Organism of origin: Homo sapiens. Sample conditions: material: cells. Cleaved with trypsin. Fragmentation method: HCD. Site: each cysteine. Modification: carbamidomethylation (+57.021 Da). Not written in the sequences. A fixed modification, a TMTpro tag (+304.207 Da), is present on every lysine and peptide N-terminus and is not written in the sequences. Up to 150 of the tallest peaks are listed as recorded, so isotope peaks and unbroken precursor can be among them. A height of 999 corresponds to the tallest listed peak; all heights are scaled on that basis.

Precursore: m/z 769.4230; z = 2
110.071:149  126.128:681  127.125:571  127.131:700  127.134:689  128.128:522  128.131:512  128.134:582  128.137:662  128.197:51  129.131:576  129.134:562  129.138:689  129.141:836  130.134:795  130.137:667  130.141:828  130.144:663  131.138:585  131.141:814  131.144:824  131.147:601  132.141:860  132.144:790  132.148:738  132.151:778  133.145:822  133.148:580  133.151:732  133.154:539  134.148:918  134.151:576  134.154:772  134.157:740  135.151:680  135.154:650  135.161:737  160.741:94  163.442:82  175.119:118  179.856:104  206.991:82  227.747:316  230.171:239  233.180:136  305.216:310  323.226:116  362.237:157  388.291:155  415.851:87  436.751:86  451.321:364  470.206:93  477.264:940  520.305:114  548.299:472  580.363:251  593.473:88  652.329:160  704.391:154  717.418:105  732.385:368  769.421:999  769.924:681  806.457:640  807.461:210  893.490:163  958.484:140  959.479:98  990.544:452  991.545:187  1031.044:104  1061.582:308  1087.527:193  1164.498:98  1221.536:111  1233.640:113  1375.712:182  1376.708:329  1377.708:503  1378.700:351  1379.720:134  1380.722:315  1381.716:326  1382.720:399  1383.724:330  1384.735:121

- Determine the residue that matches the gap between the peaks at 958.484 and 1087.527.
  The separation is 129.043, consistent with glutamate (E) at residue mass 129.043.

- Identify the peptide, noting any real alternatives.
  GDAPSPEEK, 0.99

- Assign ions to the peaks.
  451.321 -> y1, 580.363 -> y2, 806.457 -> y4, 893.490 -> y5, 990.544 -> y6, 1061.582 -> y7, 362.237 -> b1, 477.264 -> b2, 548.299 -> b3, 732.385 -> b5, 958.484 -> b7, 1087.527 -> b8, 520.305 -> a3, 704.391 -> a5, 769.421 -> p(2+), 305.216 -> whole tag, 126.128 -> reporter ion, 127.125 -> reporter ion, 127.131 -> reporter ion, 127.134 -> reporter ion, 128.128 -> reporter ion, 128.131 -> reporter ion, 128.134 -> reporter ion, 128.137 -> reporter ion, 129.131 -> reporter ion, 129.134 -> reporter ion, 129.138 -> reporter ion, 129.141 -> reporter ion, 130.134 -> reporter ion, 130.137 -> reporter ion, 130.141 -> reporter ion, 130.144 -> reporter ion, 131.138 -> reporter ion, 131.141 -> reporter ion, 131.144 -> reporter ion, 131.147 -> reporter ion, 132.141 -> reporter ion, 132.144 -> reporter ion, 132.148 -> reporter ion, 132.151 -> reporter ion, 133.145 -> reporter ion, 133.148 -> reporter ion, 133.151 -> reporter ion, 133.154 -> reporter ion, 134.148 -> reporter ion, 134.151 -> reporter ion, 134.154 -> reporter ion, 134.157 -> reporter ion, 135.151 -> reporter ion, 135.154 -> reporter ion, 135.161 -> reporter ion, 769.924 -> p(2+) isotope, 807.461 -> y4 isotope, 991.545 -> y6 isotope